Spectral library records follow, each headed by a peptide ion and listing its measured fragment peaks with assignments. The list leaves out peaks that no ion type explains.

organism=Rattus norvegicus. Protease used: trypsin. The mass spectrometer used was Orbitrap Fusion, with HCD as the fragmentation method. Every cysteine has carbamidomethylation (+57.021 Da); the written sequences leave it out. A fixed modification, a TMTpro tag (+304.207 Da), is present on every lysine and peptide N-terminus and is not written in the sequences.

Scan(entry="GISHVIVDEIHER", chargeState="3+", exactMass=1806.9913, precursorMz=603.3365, mass_to_charge=np.array([175.119,185.165,197.103,213.160,225.098,249.098,251.150,267.109,304.161,305.214,341.204,350.209,362.236,380.193,399.743,424.194,441.220,447.325,456.286,457.229,475.320,534.357,537.278,544.341,554.305,562.352,563.333,665.337,671.416,681.400,683.347,699.411,781.347,798.374,880.416,897.442,993.501,1010.526,1109.594]), RelativeIntensity=np.array([184,54,73,29,33,21,28,63,54,52,391,977,110,32,229,118,80,78,31,40,265,56,27,287,147,999,23,39,65,45,277,189,38,217,34,343,31,451,147]), label=["y1+","int(VI-CO)","int(SH-CO)","int(VI)","int(SH)","int(HE-H2O)","int(IH)","int(HE)","y2+","intact tag","b4-H2O++","b4++","b1+","int(EIH)","b5++","y3-NH3+","y3+","a2+","b6++","int(IVDE)","b2+","a3+","y4-NH3+","b3-H2O+","y4+","b3+","b8++","y5-H2O+","a4+","b4-H2O+","y5+","b4+","y6-NH3+","y6+","y7-NH3+","y7+","y8-NH3+","y8+","y9+"])
Estimated confidence: 99%

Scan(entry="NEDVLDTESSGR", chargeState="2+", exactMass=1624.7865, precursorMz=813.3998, mass_to_charge=np.array([158.092,175.119,215.114,305.214,389.178,406.205,419.257,520.305,548.300,618.285,636.294,663.327,751.321,762.395,804.395,864.405,875.479,963.473,990.505,1078.499]), RelativeIntensity=np.array([81,179,73,553,63,296,140,715,87,62,999,413,75,211,126,75,113,449,196,97]), label=["y1-NH3+","y1+","y2-NH3+","intact tag","y4-NH3+","y4+","b1+","a2+","b2+","y6-H2O+","y6+","b3+","y7+","b4+","p-H2O++","y8+","b5+","y9+","b6+","y10+"])
Estimated confidence: 99%

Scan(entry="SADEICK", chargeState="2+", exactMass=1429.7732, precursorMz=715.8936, mass_to_charge=np.array([305.214,364.251,392.246,451.320,463.284,578.310,611.350,679.358,707.352,724.433,792.442,820.436,853.477,952.471,968.504,980.468]), RelativeIntensity=np.array([859,178,593,988,188,803,861,203,999,256,171,492,361,125,108,249]), label=["intact tag","a1+","b1+","y1+","b2+","b3+","y2+","a4+","b4+","y3+","a5+","b5+","y4+","a6+","y5+","b6+"])
Estimated confidence: 99%